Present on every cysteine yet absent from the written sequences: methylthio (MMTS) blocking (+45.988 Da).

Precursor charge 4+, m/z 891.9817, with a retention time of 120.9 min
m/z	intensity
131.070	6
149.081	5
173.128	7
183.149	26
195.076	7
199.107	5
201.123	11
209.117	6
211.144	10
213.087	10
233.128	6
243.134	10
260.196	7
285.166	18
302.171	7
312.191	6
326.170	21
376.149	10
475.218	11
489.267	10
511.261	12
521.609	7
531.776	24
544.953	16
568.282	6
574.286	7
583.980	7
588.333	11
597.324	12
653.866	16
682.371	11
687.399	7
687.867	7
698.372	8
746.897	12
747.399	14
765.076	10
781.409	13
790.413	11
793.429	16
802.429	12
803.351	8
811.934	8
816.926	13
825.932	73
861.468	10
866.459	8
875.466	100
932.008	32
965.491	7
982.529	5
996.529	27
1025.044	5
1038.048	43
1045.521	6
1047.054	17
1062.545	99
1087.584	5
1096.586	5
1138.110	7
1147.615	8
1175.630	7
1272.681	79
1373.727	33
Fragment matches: 260.196 (y2+ +LK); 489.267 (y4+ +ND); 588.333 (y5+ +V); 687.399 (y6+ +V); 802.429 (y7+ +D); 965.491 (y8+ +Y); 1062.545 (y9+ +P); 531.776 (y9++); 1175.630 (y10+ +I); 1272.681 (y11+ +P); 1373.727 (y12+ +T); 285.166 (b2+ +RQ); 511.261 (b4+ +PE); 568.282 (b5+ +G); 793.429 (b7+ +PK); 597.324 (b11++); 653.866 (b12++ +L); 682.371 (b13++ +G); 746.897 (b14++ +E); 790.413 (b15++ +S); 825.932 (b16++ +A); 875.466 (b17++ +V); 583.980 (b17+++); 932.008 (b18++ +L); 996.529 (b19++ +E); 1047.054 (b20++ +T); 698.372 (b20+++); 1096.586 (b21++ +V); 765.076 (b22+++ +T); 1045.521 (y9-NH3+); 781.409 (b15-H2O++); 816.926 (b16-H2O++); 866.459 (b17-H2O++); 1038.048 (b20-H2O++); 1087.584 (b21-H2O++); 1138.110 (b22-H2O++); 173.128 (internal-TV-CO); 183.149 (internal-PI-CO); 199.107 (internal-TP); 201.123 (internal-TV); 211.144 (internal-PI); 243.134 (internal-LE); 302.171 (internal-TVT); 312.191 (internal-TPI); 376.149 (internal-PYD); 475.218 (internal-PYDV); 574.286 (internal-PYDVV); 747.399 (b14++ iso1)
Peptide: RQPEGPKPGFVLGESAVLETVTPIPYDVVNDLK (confidence 0.99)
Modified residues: none
Elemental formula: C162H258N40O50
Mass error: +2.8 ppm
From protein: 60S ribosomal protein L21 (AXG93_3893s1150, A0A176WA97)
Location: 130-162
Organism: Marchantia polymorpha
Observed mass: 3563.898 Da

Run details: The origin of the sample is Marchantia polymorpha. The protease used was trypsin. Instrument: Orbitrap Exploris 480 (fragmentation by HCD).